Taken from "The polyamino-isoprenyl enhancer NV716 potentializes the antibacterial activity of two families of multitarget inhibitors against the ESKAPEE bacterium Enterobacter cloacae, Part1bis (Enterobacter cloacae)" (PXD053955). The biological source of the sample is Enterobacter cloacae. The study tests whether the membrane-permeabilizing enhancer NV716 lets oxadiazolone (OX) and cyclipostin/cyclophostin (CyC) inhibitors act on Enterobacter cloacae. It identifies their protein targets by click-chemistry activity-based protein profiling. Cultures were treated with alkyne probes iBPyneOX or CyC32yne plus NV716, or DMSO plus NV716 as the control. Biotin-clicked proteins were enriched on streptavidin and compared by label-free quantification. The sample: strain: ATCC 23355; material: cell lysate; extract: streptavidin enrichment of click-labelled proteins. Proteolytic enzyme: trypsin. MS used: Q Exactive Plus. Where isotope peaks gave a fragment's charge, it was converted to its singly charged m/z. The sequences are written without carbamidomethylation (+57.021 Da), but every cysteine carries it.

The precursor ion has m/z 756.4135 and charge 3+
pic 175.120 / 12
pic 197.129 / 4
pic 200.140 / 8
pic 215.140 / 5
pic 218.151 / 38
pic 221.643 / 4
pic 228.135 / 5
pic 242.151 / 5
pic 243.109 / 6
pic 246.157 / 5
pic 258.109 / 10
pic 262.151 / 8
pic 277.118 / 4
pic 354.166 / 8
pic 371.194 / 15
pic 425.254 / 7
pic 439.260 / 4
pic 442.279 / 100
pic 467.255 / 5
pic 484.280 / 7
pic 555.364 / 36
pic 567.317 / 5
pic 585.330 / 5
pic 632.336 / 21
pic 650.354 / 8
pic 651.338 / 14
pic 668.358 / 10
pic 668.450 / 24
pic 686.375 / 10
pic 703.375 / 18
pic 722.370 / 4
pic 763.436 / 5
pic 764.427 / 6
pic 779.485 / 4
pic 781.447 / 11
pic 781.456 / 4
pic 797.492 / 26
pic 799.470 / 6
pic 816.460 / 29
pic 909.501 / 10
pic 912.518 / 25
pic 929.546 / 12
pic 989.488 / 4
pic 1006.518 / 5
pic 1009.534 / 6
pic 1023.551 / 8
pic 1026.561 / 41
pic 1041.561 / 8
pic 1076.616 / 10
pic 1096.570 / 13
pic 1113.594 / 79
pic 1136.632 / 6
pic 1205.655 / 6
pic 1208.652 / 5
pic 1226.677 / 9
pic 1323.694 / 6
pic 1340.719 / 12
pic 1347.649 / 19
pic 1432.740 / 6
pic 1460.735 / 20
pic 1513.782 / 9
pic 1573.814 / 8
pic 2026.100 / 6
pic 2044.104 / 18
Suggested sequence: QELLTTLQNLSNDELLPVAR (confidence 99%)
Formula: C98H167N27O34 | Mass error: +0.8 ppm | Bond coverage: 16 of 19 | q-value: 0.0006 | Observed mass: 2266.219 Da
Ions assigned: 175.120 -> y1; 197.129 -> int(PV); 200.140 -> int(NL-CO); 215.140 -> int(LT); 221.643 -> y4²⁺; 228.135 -> int(NL); 242.151 -> int(LQ); 243.109 -> int(QN); 246.157 -> y2; 258.109 -> b2; 354.166 -> b3-NH3; 371.194 -> b3; 425.254 -> y4-NH3; 442.279 -> y4; 467.255 -> b4-NH3; 484.280 -> b4; 555.364 -> y5; 567.317 -> b5-H2O; 585.330 -> b5; 668.358 -> b6-H2O; 668.450 -> y6; 686.375 -> b6; 779.485 -> y7-H2O; 781.447 -> b7-H2O; 797.492 -> y7; 909.501 -> b8-H2O; 912.518 -> y8; 1009.534 -> y9-NH3; 1023.551 -> b9-H2O; 1026.561 -> y9; 1041.561 -> b9; 1096.570 -> y10-NH3; 1113.594 -> y10; 1136.632 -> b10-H2O; 1226.677 -> y11; 1323.694 -> y12-NH3; 1340.719 -> y12